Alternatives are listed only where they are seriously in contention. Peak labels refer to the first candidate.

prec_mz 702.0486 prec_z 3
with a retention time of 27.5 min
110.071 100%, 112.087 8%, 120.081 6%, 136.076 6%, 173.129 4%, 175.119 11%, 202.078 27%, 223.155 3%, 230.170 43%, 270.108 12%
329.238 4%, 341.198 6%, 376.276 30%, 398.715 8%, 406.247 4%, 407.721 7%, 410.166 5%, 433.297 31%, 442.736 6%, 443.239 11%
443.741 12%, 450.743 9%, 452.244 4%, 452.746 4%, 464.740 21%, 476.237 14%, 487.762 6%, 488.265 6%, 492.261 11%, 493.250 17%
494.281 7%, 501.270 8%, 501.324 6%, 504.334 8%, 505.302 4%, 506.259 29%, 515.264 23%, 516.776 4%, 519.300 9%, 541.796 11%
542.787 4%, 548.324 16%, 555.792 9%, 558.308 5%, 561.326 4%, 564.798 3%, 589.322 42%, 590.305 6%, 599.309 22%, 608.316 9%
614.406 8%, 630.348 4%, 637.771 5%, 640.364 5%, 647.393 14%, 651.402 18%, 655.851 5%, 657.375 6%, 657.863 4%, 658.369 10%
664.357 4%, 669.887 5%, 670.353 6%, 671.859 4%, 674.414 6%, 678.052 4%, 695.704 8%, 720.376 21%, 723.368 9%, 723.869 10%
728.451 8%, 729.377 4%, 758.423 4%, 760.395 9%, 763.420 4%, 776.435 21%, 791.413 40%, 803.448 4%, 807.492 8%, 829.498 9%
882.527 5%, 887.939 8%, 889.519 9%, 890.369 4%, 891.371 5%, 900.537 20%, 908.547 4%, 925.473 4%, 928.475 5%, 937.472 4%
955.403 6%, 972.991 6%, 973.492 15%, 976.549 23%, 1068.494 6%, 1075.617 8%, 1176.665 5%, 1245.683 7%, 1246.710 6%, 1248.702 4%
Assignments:
376.276	y1
433.297	y2
548.324	y3
647.393	y4
776.435	y5
889.519	y6
976.549	y7
1075.617	y8
1176.665	y9
494.281	b2
720.376	b4
791.413	b5
928.475	b6
464.740	b6(2+)
515.264	b7(2+)
564.798	b8(2+)
608.316	b9(2+)
729.377	b11(2+)
758.423	y5-H2O
506.259	b7-H2O(2+)
555.792	b8-H2O(2+)
599.309	b9-H2O(2+)
655.851	b10-H2O(2+)
763.420	a5
110.071	imm H
136.076	imm Y
230.170	cleaved tag
Suggested sequence: [+229.1629]-YTPEAHTVSIEVDGK[+229.1629], 99%
Molecular formula: C88[13C]8H152N20[15N]2O30 | Error: -0.7 ppm | Backbone bonds with an ion: 12 of 14 | Specificity: one end was not made by the enzyme | Stretches of unproven order: Y1-T2, P3-E4

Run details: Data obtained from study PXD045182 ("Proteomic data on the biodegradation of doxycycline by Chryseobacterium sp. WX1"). Species of origin: Chryseobacterium sp. P567. Sample conditions: strain: WX1; material: cells; time: 24 h; medium: doxycycline degradation medium. The proteins underwent trypsin digestion. Acquisition details: instrument Orbitrap Exploris 480, fragmentation HCD.